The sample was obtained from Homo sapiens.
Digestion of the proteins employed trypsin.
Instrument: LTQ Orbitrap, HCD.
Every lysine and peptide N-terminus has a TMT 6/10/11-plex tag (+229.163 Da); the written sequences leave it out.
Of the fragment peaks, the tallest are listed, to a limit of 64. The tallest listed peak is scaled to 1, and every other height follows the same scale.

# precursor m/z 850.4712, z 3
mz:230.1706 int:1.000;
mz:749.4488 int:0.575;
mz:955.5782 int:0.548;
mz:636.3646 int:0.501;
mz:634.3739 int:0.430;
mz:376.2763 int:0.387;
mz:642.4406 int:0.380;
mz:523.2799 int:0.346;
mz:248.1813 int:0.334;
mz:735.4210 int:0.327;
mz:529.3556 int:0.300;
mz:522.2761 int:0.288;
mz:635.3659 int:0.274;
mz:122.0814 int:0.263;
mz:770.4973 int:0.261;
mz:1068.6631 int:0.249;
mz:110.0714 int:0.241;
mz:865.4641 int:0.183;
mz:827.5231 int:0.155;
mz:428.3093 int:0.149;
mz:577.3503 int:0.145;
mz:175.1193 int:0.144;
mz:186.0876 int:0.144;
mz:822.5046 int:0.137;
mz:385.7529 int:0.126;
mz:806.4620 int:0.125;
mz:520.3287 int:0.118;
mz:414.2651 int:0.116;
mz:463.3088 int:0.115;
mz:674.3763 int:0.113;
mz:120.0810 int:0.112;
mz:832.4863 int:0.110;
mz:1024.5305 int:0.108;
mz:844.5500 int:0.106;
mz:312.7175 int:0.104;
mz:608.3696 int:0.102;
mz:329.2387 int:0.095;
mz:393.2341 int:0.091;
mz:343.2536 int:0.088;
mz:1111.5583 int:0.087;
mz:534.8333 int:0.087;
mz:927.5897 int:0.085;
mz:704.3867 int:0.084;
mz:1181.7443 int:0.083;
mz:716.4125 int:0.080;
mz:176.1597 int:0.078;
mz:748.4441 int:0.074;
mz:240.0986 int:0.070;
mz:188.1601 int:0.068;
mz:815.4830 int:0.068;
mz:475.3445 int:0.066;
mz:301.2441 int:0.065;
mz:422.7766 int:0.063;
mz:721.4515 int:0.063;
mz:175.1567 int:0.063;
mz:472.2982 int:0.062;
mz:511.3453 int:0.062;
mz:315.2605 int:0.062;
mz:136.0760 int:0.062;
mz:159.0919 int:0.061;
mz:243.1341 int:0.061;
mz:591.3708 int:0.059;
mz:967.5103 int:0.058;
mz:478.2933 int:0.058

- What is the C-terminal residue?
  The residue is lysine (K).

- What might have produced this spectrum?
  VVTLQGQIIEQSGTMTGGGSK, 99%

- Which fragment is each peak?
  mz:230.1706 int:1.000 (cleaved tag);
mz:749.4488 int:0.575 (n/a);
mz:955.5782 int:0.548 (b7);
mz:636.3646 int:0.501 (n/a);
mz:634.3739 int:0.430 (y5);
mz:376.2763 int:0.387 (y1);
mz:642.4406 int:0.380 (b4);
mz:523.2799 int:0.346 (n/a);
mz:248.1813 int:0.334 (n/a);
mz:735.4210 int:0.327 (y6);
mz:529.3556 int:0.300 (b3);
mz:522.2761 int:0.288 (n/a);
mz:635.3659 int:0.274 (n/a);
mz:122.0814 int:0.263 (n/a);
mz:770.4973 int:0.261 (b5);
mz:1068.6631 int:0.249 (b8);
mz:110.0714 int:0.241 (n/a);
mz:865.4641 int:0.183 (n/a);
mz:827.5231 int:0.155 (b6);
mz:428.3093 int:0.149 (b2);
mz:577.3503 int:0.145 (y4);
mz:175.1193 int:0.144 (n/a);
mz:186.0876 int:0.144 (n/a);
mz:822.5046 int:0.137 (n/a);
mz:385.7529 int:0.126 (n/a);
mz:806.4620 int:0.125 (n/a);
mz:520.3287 int:0.118 (y3);
mz:414.2651 int:0.116 (n/a);
mz:463.3088 int:0.115 (y2);
mz:674.3763 int:0.113 (n/a);
mz:120.0810 int:0.112 (n/a);
mz:832.4863 int:0.110 (n/a);
mz:1024.5305 int:0.108 (y9);
mz:844.5500 int:0.106 (n/a);
mz:312.7175 int:0.104 (n/a);
mz:608.3696 int:0.102 (n/a);
mz:329.2387 int:0.095 (b1);
mz:393.2341 int:0.091 (n/a);
mz:343.2536 int:0.088 (n/a);
mz:1111.5583 int:0.087 (y10);
mz:534.8333 int:0.087 (n/a);
mz:927.5897 int:0.085 (a7);
mz:704.3867 int:0.084 (n/a);
mz:1181.7443 int:0.083 (b9);
mz:716.4125 int:0.080 (n/a);
mz:176.1597 int:0.078 (n/a);
mz:748.4441 int:0.074 (n/a);
mz:240.0986 int:0.070 (n/a);
mz:188.1601 int:0.068 (n/a);
mz:815.4830 int:0.068 (n/a);
mz:475.3445 int:0.066 (n/a);
mz:301.2441 int:0.065 (a1);
mz:422.7766 int:0.063 (n/a);
mz:721.4515 int:0.063 (n/a);
mz:175.1567 int:0.063 (n/a);
mz:472.2982 int:0.062 (n/a);
mz:511.3453 int:0.062 (b3-H2O);
mz:315.2605 int:0.062 (n/a);
mz:136.0760 int:0.062 (n/a);
mz:159.0919 int:0.061 (n/a);
mz:243.1341 int:0.061 (n/a);
mz:591.3708 int:0.059 (n/a);
mz:967.5103 int:0.058 (y8);
mz:478.2933 int:0.058 (n/a)

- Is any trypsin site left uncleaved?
  The peptide contains none.

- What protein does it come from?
  Structural maintenance of chromosomes protein 4 (SMC4, Q9NTJ3), residues 737 to 757.

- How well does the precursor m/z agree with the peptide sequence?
  The theoretical value, m/z 850.4718, yields a relative error of -0.7 ppm.

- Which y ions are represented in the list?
  y1, y2, y3, y4, y5, y6, y8, y9 and y10.